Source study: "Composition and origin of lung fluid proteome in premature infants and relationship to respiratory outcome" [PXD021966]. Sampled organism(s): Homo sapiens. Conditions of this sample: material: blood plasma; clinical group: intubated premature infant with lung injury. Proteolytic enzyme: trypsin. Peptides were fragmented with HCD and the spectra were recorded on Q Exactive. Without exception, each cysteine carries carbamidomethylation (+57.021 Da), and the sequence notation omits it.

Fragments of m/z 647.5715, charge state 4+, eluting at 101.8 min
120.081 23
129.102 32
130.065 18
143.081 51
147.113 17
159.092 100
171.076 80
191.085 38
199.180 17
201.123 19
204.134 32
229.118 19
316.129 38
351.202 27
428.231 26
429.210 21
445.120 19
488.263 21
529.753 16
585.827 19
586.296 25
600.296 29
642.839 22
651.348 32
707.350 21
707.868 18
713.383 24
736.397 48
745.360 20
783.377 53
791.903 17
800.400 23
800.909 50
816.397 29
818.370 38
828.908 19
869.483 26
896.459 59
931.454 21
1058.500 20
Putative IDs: unknown
Precursor neutral mass: 2586.257 Da